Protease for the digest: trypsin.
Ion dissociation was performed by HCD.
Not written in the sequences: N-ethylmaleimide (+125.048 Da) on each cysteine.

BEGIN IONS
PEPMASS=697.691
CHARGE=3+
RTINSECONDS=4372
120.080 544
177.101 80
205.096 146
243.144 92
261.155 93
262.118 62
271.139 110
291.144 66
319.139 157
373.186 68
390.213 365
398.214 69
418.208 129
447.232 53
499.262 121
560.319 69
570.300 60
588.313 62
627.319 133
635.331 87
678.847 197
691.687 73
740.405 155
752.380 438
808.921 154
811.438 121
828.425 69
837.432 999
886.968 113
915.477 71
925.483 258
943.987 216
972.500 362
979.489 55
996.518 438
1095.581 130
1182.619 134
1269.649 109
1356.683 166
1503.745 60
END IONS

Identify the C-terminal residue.
The residue is lysine (K).

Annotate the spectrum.
261.16 [y2] | 398.21 [y3] | 499.26 [y4] | 627.32 [y5] | 740.41 [y6] | 811.44 [y7] | 925.48 [y8] | 996.52 [y9] | 1095.58 [y10] | 1182.62 [y11] | 1269.65 [y12] | 635.33 [y12(2+)] | 1356.68 [y13] | 678.85 [y13(2+)] | 1503.75 [y14] | 752.38 [y14(2+)] | 808.92 [y15(2+)] | 837.43 [y16(2+)] | 886.97 [y17(2+)] | 915.48 [y18(2+)] | 943.99 [y19(2+)] | 972.50 [y20(2+)] | 205.10 [b2] | 262.12 [b3] | 319.14 [b4] | 418.21 [b5] | 588.31 [b7] | 243.14 [y2-H2O] | 979.49 [y9-NH3] | 828.43 [y16-H2O(2+)] | 570.30 [b7-H2O] | 177.10 [a2] | 291.14 [a4] | 390.21 [a5] | 560.32 [a7] | 691.69 [prec-H2O(3+)] | 271.14 [internal-GGGV] | 120.08 [Imm-F]

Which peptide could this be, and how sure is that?
FGGGVGLFSSSVANALQTHNK
Probability: 0.99